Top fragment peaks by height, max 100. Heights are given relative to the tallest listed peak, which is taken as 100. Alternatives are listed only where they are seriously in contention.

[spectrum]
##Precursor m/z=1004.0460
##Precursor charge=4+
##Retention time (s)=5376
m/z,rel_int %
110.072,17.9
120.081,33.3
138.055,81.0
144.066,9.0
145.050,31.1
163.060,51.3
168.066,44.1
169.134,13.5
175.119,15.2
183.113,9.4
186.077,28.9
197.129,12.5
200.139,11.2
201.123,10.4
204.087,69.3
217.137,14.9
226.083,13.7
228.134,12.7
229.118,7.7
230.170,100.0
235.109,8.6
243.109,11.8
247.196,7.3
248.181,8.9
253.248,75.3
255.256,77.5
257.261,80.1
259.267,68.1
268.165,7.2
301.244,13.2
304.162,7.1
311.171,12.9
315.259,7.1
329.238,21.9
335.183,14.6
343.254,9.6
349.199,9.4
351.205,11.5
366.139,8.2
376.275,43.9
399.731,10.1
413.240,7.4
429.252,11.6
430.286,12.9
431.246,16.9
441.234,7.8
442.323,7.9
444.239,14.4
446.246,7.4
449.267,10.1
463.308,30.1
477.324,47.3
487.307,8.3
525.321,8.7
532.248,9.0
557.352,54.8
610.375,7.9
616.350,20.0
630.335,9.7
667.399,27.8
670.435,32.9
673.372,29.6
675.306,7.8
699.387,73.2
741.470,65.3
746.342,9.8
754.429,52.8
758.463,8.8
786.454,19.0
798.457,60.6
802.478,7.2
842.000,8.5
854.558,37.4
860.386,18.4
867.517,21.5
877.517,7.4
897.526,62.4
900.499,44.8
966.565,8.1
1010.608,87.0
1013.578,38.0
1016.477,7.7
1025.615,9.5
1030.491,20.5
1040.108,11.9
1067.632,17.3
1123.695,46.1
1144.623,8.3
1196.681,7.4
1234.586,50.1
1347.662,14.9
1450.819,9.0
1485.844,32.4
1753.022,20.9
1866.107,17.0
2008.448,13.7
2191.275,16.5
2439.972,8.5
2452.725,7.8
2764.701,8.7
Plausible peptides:
* (tmt)-LSPGDVVIIPAGHPVAITASSNLNLLAFGINAENNER - highly likely
PTMs: a TMT 6/10/11-plex tag on the N-terminus
Elemental formula: C175[13C]4H291N48[15N]O55
Share of listed intensity explained: 27%
Cleavages seen: 15 of 36
Taxon: Lathyrus oleraceus
Stretches of unproven order: P3-D5, P10-A16, T18-L25, A27-F28, G29-E33
Assignments:
175.119: y1
304.162: y2
532.248: y4
1016.477: y9
1234.586: y11
1347.662: y12
343.254: b1
430.286: b2
699.387: b5
798.457: b6
897.526: b7
1010.608: b8
1123.695: b9
1753.022: b16
1866.107: b17
315.259: a1
268.165: internal PVA
110.072: H immonium
120.081: F immonium
230.170: whole tag

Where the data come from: Sample: Lathyrus oleraceus subsp. oleraceus. Recorded for this sample: material: seed protein isolate. Peptides were generated by digestion with trypsin. Note that the instrument was Q Exactive.